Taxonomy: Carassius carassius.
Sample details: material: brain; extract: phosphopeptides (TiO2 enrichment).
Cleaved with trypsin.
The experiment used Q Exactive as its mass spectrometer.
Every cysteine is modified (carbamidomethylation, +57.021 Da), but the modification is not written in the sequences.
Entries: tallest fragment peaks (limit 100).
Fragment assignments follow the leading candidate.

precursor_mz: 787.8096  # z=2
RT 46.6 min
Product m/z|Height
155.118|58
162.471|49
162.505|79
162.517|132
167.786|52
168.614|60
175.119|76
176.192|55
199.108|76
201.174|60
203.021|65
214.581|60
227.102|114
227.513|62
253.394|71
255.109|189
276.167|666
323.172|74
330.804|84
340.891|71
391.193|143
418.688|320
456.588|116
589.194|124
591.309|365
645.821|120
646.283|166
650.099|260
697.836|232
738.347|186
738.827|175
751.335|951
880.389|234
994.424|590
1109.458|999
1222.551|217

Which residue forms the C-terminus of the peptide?
R, arginine.

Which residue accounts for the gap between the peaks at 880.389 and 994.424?
For a gap of 114.035, the match is asparagine (N), with residue mass 114.043.

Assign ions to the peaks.
y1 175.119
y2 276.167
y3 391.193
y5 591.309
y6 751.335
y7 880.389
y8 994.424
y9 1109.458
y10 1222.551
y11-98^2 646.283
b3-98 255.109
parent-98^2 738.827

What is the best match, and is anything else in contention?
ANS(ph)LDNECSLDTR (very strong)

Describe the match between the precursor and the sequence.
From the calculated m/z, 787.8113, an error of -2.1 ppm follows.